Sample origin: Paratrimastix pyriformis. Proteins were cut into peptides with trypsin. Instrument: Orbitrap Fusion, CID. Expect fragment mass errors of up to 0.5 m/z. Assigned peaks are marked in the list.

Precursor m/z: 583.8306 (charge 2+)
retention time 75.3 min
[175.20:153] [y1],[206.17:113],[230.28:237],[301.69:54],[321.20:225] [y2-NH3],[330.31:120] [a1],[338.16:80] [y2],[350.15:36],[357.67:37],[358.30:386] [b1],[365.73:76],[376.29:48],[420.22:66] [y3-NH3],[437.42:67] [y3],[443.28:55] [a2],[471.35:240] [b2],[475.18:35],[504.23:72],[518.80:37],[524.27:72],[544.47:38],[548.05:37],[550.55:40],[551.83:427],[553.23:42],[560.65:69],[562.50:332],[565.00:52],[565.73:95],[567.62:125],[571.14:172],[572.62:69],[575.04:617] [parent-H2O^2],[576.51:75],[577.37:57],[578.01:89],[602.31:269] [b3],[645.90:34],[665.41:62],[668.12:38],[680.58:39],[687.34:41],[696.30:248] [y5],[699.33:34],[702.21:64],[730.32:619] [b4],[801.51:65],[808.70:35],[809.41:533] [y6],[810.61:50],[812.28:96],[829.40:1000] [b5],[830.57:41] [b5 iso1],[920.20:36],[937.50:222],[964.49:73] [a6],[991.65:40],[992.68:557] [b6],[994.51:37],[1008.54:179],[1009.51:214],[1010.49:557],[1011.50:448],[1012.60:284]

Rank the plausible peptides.
(tmt)-QLMQVYR, probability 0.99

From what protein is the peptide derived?
pyruvate, phosphate dikinase (PAPYR_9710, A0ABQ8UCJ7), residues 321 to 327.

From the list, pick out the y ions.
y1, y2, y3, y5 and y6.

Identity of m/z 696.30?
m/z 696.30 represents y5, namely the last 5 residues (MQVYR), charge 1+.

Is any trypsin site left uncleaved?
Zero missed sites.